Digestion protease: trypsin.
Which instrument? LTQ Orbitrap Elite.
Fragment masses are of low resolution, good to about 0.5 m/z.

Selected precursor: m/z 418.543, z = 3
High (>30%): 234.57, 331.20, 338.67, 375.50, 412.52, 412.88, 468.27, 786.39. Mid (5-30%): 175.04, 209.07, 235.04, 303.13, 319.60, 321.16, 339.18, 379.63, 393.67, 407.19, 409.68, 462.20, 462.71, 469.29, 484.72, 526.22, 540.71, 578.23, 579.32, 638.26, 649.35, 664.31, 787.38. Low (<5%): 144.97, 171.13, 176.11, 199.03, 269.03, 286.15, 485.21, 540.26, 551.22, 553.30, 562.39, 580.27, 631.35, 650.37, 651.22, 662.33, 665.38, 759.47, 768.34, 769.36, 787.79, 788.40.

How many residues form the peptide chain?
Number of residues: 10.

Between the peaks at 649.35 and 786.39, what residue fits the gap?
The match is histidine (H): gap 137.04, residue mass 137.06.

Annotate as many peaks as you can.
175.04 is y1, 331.20 is y3, 468.27 is y4, 234.57 is y4²⁺, 303.13 is y5²⁺, 338.67 is y6²⁺, 484.72 is y8²⁺, 375.50 is y9³⁺, 286.15 is b2, 578.23 is b4, 649.35 is b5, 786.39 is b6, 393.67 is b6²⁺, 462.20 is b7²⁺, 540.26 is b9²⁺, 768.34 is b6-H2O, 769.36 is b6-NH3, 412.52 is precursor-H2O³⁺, 469.29 is y4 isotope, 579.32 is b4 isotope, 650.37 is b5 isotope, 787.38 is b6 isotope

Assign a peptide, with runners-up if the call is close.
ERYEAHHGVR (high, 99%)

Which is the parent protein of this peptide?
Chaperone protein ClpB (clpB, A0A1E7YLA4), residues 355 to 364.

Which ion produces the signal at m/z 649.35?
The peak at m/z 649.35 comes from b5, that is, the first 5 residues (ERYEA), charge 1+.